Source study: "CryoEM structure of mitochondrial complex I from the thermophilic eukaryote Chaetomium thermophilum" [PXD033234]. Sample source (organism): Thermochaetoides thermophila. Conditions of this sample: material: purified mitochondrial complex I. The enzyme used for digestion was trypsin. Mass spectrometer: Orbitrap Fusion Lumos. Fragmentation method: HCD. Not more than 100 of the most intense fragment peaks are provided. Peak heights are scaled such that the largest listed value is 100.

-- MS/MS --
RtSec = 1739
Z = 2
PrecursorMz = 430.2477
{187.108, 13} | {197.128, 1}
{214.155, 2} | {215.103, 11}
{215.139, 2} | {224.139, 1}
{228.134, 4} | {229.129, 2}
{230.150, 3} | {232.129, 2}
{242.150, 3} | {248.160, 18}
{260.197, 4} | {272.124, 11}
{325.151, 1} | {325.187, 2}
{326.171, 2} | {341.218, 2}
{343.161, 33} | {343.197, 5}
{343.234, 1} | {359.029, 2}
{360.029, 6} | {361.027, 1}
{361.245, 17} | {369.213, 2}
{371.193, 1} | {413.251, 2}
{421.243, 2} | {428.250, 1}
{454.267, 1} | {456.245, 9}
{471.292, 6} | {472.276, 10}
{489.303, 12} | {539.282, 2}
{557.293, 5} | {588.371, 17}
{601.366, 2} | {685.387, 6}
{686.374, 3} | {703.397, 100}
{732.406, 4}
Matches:
#1 GVDVQLTK (prob. 99%)
Modifications: none; Chemical formula: C37H66N10O13; Calculated mass: 858.4811 Da; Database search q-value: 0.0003; Taxon: Chaetomium thermophilum; Precursor neutral mass: 858.481 Da
Labelled peaks: 187.108 is int VD-CO; 197.128 is int LT-H2O; 214.155 is int QL-CO; 215.103 is int VD; 215.139 is int LT; 228.134 is int VQ; 230.150 is y2-H2O; 242.150 is int QL; 248.160 is y2; 272.124 is b3; 341.218 is int VQL; 343.161 is int DVQ; 343.197 is y6-H2O++; 343.234 is y3-H2O; 361.245 is y3; 371.193 is b4; 421.243 is precursor-H2O++; 456.245 is int DVQL; 471.292 is y4-H2O; 472.276 is y4-NH3; 489.303 is y4; 588.371 is y5; 685.387 is y6-H2O; 686.374 is y6-NH3; 703.397 is y6